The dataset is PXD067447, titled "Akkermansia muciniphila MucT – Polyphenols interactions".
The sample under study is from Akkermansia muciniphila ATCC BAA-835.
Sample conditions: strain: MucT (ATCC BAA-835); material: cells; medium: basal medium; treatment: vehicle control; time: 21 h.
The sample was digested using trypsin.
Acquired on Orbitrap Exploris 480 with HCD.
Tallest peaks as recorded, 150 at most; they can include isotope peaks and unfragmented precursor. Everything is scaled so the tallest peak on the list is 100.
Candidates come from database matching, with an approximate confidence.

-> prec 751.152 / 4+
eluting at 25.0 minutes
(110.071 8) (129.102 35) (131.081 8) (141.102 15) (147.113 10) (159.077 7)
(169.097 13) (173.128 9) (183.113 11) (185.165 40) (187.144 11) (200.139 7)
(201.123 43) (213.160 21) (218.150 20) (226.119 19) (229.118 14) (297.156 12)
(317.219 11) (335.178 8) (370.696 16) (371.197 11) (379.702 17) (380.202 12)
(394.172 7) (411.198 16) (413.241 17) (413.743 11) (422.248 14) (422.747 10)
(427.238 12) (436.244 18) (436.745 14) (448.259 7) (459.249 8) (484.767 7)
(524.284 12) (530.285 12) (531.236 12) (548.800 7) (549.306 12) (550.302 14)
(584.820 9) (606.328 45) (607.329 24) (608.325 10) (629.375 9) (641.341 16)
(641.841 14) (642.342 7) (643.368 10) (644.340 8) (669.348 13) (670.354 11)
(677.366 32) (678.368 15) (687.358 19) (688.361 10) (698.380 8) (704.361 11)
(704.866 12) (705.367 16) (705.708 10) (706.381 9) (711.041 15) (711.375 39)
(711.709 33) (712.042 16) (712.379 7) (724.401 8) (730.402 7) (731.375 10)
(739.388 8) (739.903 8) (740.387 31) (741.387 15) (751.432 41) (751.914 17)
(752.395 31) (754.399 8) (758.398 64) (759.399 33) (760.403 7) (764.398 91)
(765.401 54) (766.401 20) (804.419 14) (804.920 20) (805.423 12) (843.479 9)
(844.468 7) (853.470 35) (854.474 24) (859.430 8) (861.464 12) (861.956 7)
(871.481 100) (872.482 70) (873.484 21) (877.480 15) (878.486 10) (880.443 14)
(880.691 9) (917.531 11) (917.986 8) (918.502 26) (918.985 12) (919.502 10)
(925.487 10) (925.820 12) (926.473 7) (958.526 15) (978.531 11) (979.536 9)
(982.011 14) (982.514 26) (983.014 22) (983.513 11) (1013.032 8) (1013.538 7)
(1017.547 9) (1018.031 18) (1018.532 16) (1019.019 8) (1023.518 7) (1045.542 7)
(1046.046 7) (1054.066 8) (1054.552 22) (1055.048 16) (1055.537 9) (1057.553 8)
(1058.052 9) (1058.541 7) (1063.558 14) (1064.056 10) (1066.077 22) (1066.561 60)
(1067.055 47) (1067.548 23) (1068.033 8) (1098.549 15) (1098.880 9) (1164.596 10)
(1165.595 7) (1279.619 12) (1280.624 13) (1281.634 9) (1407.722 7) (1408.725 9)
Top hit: EVLAHHAIPAGANLTVKDGETISAGTMVAK - secure, 99%
Modifications: none
Formula: C130H217N37O42S
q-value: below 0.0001
Protein match: DNA-directed RNA polymerase subunit beta' (rpoC, B2UQY1)
Taxon: Akkermansia muciniphila
Neutral mass: 3000.579 Da
Matched peaks: 110.07 [imm(H)], 129.10 [y1-H2O], 131.08 [int SA-CO], 141.10 [int PA-CO], 147.11 [y1], 159.08 [int SA], 169.10 [int PA], 185.17 [int VL-CO], 200.14 [y2-H2O], 201.12 [a2], 213.16 [int VL], 218.15 [y2], 226.12 [int PAG], 229.12 [b2], 297.16 [int PAGA], 317.22 [y3], 335.18 [b6-H2O^2], 370.70 [b7-H2O^2], 371.20 [b7-H2O^2 isotope], 379.70 [b7^2], 380.20 [b7^2 isotope], 411.20 [int PAGAN], 413.24 [b4], 427.24 [b8-H2O^2], 436.24 [b8^2], 436.75 [b8^2 isotope], 448.26 [y4], 459.25 [int LAHH], 484.77 [b9^2], 524.28 [int PAGANL], 548.80 [b11^2], 549.31 [y5], 550.30 [b5], 606.33 [y6], 607.33 [y6 isotope], 641.34 [b13^2], 641.84 [b13^2 isotope], 642.34 [b13^2 2nd isotope], 669.35 [b6-H2O], 670.35 [b6-H2O isotope], 677.37 [y7], 678.37 [y7 isotope], 687.36 [b6], 688.36 [b6 isotope], 704.36 [y14^2], 704.87 [y14^2 isotope], 705.37 [y14^2 2nd isotope], 711.04 [y22^3], 730.40 [a7], 740.39 [b7-H2O], 741.39 [b7-H2O isotope], 758.40 [b7], 759.40 [b7 isotope], 760.40 [b7 2nd isotope], 764.40 [y8], 765.40 [y8 isotope], 766.40 [y8 2nd isotope], 804.42 [y16^2], 804.92 [y16^2 isotope], 805.42 [y16^2 2nd isotope], 843.48 [a8], 853.47 [b8-H2O], 854.47 [b8-H2O isotope], 871.48 [b8], 872.48 [b8 isotope], 873.48 [b8 2nd isotope], 877.48 [y9], 878.49 [y9 isotope], 917.99 [y18^2], 978.53 [y10], 979.54 [y10 isotope], 982.01 [y20^2], 982.51 [y20^2 isotope], 983.01 [y20^2 2nd isotope], 983.51 [y20^2 3rd isotope], 1054.55 [b21-NH3^2], 1055.05 [b21-NH3^2 isotope], 1057.55 [y22-NH3^2], 1058.05 [y22-NH3^2 isotope], 1164.60 [y12], 1165.60 [y12 isotope], 1279.62 [y13], 1280.62 [y13 isotope], 1281.63 [y13 2nd isotope], 1407.72 [y14], 1408.73 [y14 isotope]